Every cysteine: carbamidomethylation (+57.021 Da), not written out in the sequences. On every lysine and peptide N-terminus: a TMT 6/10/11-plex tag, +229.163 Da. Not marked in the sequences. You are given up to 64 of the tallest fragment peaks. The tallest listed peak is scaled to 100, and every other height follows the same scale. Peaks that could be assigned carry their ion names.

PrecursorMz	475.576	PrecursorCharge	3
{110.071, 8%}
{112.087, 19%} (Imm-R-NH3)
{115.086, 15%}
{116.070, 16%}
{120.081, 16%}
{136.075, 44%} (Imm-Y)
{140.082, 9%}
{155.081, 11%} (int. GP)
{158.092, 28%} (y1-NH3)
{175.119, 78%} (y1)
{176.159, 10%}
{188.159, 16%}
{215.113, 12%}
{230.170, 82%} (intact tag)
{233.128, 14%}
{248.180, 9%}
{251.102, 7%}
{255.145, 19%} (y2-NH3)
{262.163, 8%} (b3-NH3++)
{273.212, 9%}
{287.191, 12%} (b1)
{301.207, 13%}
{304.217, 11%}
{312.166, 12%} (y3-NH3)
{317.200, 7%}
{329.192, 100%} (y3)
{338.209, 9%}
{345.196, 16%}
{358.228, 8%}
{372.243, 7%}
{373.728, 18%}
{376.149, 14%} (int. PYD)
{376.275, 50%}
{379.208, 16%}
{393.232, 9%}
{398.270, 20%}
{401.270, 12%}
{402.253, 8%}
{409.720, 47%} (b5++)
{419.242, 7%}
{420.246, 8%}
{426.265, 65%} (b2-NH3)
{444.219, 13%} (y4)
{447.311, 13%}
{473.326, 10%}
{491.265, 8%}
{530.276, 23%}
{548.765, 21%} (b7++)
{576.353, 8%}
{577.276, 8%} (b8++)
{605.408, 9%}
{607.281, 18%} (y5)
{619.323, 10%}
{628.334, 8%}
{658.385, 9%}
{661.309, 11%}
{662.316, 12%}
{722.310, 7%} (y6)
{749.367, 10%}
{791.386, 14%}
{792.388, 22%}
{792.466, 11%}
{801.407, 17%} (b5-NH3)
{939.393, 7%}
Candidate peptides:
1. GRPYDYN(deam)GPR (confidence 0.99)
Mods: deamidation on N7; Formula: C60[13C]4H94N17[15N]O19; Calculated mass: 1423.7047 Da; Intensity explained: 53%; Bond coverage: 7 of 9; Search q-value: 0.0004; Species: Homo sapiens; Measured neutral mass: 1423.706 Da; Order not shown by the fragments: R2-Y4

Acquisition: Species sampled: Homo sapiens. Experimental condition: strain: KKU-213; material: biliary tract cancer cells; extract: whole proteome. The enzyme used for digestion was trypsin. Acquisition was done on Q Exactive.